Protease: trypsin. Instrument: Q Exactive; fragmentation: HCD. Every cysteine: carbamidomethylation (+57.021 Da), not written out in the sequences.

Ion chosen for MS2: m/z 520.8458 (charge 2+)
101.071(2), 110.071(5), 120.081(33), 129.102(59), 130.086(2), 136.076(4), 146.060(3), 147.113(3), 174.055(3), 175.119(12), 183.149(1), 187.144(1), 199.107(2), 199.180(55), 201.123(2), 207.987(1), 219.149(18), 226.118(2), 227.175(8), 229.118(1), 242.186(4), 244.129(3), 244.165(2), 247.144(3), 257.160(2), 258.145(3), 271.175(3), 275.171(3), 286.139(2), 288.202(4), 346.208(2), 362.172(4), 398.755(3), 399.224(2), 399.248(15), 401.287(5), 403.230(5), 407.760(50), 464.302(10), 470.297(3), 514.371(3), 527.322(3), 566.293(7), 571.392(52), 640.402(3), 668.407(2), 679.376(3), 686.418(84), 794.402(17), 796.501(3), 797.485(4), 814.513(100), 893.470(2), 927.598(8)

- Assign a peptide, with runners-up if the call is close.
  LIKDGLIIR
Probability correct: 99%

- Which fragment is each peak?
  175.119 -> y1, 199.180 -> a2, 227.175 -> b2, 242.186 -> IK internal, 244.129 -> KD internal, 271.175 -> y2-NH3, 286.139 -> DGL internal, 288.202 -> y2, 398.755 -> y7-H2O++, 399.224 -> DGLI internal, 399.248 -> y7-NH3++, 401.287 -> y3, 407.760 -> y7++, 464.302 -> y8++, 470.297 -> b4, 514.371 -> y4, 527.322 -> b5, 571.392 -> y5, 640.402 -> b6, 668.407 -> y6-H2O, 686.418 -> y6, 796.501 -> y7-H2O, 797.485 -> y7-NH3, 814.513 -> y7, 927.598 -> y8